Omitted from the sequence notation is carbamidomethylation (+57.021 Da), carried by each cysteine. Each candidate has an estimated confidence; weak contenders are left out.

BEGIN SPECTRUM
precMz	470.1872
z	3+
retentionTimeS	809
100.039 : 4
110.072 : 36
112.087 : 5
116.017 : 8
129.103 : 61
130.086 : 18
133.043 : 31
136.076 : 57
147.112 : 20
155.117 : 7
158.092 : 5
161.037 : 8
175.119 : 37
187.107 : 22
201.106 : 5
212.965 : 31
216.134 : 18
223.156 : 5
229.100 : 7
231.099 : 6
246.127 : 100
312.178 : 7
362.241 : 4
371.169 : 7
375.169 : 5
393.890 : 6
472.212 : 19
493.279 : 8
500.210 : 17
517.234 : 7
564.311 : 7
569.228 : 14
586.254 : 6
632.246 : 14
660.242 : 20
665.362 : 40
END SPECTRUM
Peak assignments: 100.039 [b_1] | 110.072 [imm(H)] | 112.087 [imm(R-NH3)] | 133.043 [imm(C(cam))] | 136.076 [imm(Y)] | 158.092 [y_1-NH3] | 175.119 [y_1] | 312.178 [y_2] | 371.169 [b_3] | 472.212 [y_3] | 500.210 [b_4] | 569.228 [y_4-NH3] | 586.254 [y_4] | 632.246 [a_5] | 660.242 [b_5]
Proposed sequence: (ac)-GDRECYNCHR, 99%
PTMs: acetylation on the N-terminus; Theoretical neutral mass: 1407.5408 Da; Mass error: -0.7 ppm; Bonds covered: 8 of 9

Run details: The origin of the sample is Dreissena polymorpha. Digest: trypsin. Spectra were acquired on Q Exactive HF.